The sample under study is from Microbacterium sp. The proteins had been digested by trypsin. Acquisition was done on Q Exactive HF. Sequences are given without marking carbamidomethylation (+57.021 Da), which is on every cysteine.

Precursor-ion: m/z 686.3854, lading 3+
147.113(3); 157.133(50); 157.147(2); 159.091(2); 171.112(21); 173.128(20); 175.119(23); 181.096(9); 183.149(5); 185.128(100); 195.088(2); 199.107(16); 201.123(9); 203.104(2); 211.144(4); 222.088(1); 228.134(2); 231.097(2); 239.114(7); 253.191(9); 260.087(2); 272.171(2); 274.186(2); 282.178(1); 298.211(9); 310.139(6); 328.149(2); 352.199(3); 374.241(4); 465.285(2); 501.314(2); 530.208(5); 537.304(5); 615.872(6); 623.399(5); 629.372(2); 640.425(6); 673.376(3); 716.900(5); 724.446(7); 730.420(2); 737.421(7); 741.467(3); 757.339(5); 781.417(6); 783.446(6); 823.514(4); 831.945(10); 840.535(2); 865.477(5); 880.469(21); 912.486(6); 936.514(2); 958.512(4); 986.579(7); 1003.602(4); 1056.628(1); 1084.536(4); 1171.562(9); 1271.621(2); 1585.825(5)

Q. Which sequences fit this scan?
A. LALPTESDNLYVTPLVRR
Confidence: 99%
Other candidates: n/a

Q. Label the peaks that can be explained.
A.
a2	157.133
internal PT-CO	171.112
internal VT-CO	173.128
y1	175.119
internal PT-H2O	181.096
internal LP-CO	183.149
b2	185.128
internal PT	199.107
internal VT	201.123
internal TE-CO	203.104
internal LP	211.144
internal NL	228.134
internal TE	231.097
internal ALP	282.178
b3	298.211
internal PTE-H2O	310.139
internal PTE	328.149
internal PTESD	530.208
y10++	615.872
y5-NH3	623.399
y5	640.425
y11++	673.376
y12++	716.900
y6-NH3	724.446
y6	741.467
y13++	781.417
y7-NH3	823.514
y14++	831.945
y7	840.535
y15++	880.469
y8-NH3	986.579
y8	1003.602

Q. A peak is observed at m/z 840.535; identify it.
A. The signal at m/z 840.535 is annotated y7: the last 7 residues (VTPLVRR), charge 1+.

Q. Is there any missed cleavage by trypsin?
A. After R17; 1 in total.